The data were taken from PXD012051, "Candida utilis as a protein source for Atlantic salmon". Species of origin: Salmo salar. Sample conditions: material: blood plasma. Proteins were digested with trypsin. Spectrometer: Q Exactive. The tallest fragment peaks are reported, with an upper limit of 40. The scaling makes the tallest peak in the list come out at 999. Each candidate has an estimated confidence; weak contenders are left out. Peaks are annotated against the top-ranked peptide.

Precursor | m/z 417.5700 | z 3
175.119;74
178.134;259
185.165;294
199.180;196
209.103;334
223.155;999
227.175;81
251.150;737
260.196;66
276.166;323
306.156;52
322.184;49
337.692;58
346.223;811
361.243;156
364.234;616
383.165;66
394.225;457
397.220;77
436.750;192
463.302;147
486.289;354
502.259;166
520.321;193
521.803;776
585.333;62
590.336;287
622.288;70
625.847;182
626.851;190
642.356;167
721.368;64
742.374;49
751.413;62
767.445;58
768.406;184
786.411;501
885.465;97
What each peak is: 175.119 -> y(1) +R, 276.166 -> y(2) +T, 502.259 -> y(4) +PE, 436.750 -> y(7)++ +ITR, 486.289 -> y(8)++ +V, 521.803 -> y(9)++ +A, 590.336 -> y(10)++ +H, 209.103 -> b(2) +AH, 742.374 -> y(6)-NH3, 625.847 -> precursor++
Possible sequences:
1) AHAVITRPETR, 99%
Mods: none
Calculated monoisotopic mass: 1249.6891 Da
Share of listed intensity explained: 29%
Bonds covered: 7 of 10
Precursor neutral mass: 1249.688 Da
Cleavage: one end was not made by the enzyme